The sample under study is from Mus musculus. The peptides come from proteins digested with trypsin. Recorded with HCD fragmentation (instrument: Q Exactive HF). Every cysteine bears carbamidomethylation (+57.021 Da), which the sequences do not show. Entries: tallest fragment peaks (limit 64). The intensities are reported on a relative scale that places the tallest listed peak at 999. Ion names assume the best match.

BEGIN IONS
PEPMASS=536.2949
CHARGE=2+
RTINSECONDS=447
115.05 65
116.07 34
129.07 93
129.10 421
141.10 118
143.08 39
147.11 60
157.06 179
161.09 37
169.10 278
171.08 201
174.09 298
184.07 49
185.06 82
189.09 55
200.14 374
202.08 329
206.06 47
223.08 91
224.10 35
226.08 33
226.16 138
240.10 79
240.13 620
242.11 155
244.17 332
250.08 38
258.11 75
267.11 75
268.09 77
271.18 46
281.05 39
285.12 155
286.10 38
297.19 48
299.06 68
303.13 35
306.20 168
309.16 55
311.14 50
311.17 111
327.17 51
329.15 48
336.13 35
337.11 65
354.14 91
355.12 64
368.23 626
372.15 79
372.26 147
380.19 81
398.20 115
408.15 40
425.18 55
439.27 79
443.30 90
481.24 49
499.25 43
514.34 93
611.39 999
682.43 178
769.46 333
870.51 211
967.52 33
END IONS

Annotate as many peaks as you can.
147.11 y(1) | 244.17 y(2) | 372.26 y(3) | 443.30 y(4) | 514.34 y(5) | 611.39 y(6) | 306.20 y(6)²⁺ | 682.43 y(7) | 769.46 y(8) | 870.51 y(9) | 202.08 b(2) | 303.13 b(3) | 129.10 y(1)-H2O | 226.16 y(2)-H2O | 184.07 b(2)-H2O | 185.06 b(2)-NH3 | 285.12 b(3)-H2O | 286.10 b(3)-NH3 | 372.15 b(4)-H2O | 174.09 a(2) | 141.10 AP-CO internal | 143.08 AA internal | 161.09 ST-CO internal | 169.10 AP internal | 171.08 ST-H2O internal | 189.09 ST internal | 200.14 AK internal | 240.13 APA internal | 271.18 AAK internal | 297.19 AKP internal | 311.17 APAA internal | 327.17 SAPA internal | 368.23 PAAK internal

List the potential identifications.
NSTSAPAAKPK (prob. 0.99)